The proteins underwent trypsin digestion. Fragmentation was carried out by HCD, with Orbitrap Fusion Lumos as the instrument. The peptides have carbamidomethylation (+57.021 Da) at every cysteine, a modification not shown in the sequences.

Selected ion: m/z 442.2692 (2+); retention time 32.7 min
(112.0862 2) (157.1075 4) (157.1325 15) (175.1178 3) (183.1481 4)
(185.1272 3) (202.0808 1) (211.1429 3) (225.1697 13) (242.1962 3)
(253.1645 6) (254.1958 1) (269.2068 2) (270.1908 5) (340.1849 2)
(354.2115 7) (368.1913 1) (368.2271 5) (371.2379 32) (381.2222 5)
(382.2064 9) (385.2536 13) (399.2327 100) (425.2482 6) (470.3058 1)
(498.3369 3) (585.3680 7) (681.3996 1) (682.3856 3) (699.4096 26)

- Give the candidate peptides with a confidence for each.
  AINSIPIR (confidence 0.99)

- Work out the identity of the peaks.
  175.1178: y1 | 385.2536: y3 | 498.3369: y4 | 585.3680: y5 | 699.4096: y6 | 185.1272: b2 | 157.1075: y1-18 | 270.1908: y2-18 | 368.2271: y3-17 | 681.3996: y6-18 | 682.3856: y6-17 | 368.1913: b4-18 | 157.1325: a2 | 112.0862: immonium R-17

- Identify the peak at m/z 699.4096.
  Peak at m/z 699.4096, assigned y6: the last 6 residues (NSIPIR), charge 1+.